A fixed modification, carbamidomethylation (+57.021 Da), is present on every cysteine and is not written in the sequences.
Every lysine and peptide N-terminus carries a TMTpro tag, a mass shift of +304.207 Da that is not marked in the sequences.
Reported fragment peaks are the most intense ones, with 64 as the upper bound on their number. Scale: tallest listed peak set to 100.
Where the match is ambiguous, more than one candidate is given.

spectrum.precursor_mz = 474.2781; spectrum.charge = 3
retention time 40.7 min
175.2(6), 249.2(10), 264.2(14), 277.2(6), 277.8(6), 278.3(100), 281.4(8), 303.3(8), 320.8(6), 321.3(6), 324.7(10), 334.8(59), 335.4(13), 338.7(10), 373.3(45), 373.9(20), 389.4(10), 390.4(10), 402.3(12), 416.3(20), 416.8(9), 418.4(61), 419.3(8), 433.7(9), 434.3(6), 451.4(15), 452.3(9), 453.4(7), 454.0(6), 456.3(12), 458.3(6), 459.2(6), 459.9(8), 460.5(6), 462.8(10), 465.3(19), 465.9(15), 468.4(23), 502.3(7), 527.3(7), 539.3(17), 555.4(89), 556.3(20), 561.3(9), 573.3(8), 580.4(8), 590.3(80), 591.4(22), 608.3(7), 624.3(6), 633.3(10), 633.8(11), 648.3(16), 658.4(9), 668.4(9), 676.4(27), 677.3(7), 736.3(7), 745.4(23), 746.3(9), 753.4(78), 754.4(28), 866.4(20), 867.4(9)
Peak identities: 175.2 [y1+] | 389.4 [y3+] | 590.3 [y5+] | 753.4 [y6+] | 866.4 [y7+] | 433.7 [y7++] | 502.3 [y8++] | 418.4 [b1+] | 555.4 [b2+] | 278.3 [b2++] | 668.4 [b3+] | 334.8 [b3++] | 416.3 [b4++] | 458.3 [y4-H2O+] | 527.3 [a2+] | 468.4 [precursor-H2O+++] | 419.3 [b1+ 13C] | 556.3 [b2+ 13C] | 591.4 [y5+ 13C] | 754.4 [y6+ 13C] | 867.4 [y7+ 13C]
Interpretation: LHLYNSLTR
Posterior probability: 99%
Other candidates: none
PTMs: only the fixed ones
Intensity explained: 58%
Source protein: Cysteine--tRNA ligase, cytoplasmic (CARS1, P49589)
Protein positions: 29-37
Organism: Homo sapiens
Measured neutral mass: 1419.812 Da

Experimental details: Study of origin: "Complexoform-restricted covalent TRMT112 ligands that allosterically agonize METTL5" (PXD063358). This sample is of Homo sapiens origin. Ramos cells treated with competitors (50 µM, 3 h) then alkyne probes (10 µM, 1 h); lysate click-conjugated to biotin-azide, streptavidin-enriched, on-bead trypsin digest, TMT labelled, fractionated; C18 nanoLC, Orbitrap MS3-based TMT quantification. Conditions of this sample: strain: Ramos; material: cells; extract: streptavidin enrichment of probe-labelled proteins (protein-directed ABPP); method: TMT multiplex, MS3, Orbitrap; multiplexed conditions: DMSO or competitors FWG-1A, FWG-1B, FWG-2A, FWG-2B (50 µM, 3 h) followed by alkyne probes FWG-3A, FWG-3B, FWG-4A, FWG-4B (10 µM, 1 h); fraction: 10. Proteolytic enzyme: trypsin. Ion dissociation was performed by CID. Fragment masses are of low resolution, good to about 0.5 m/z.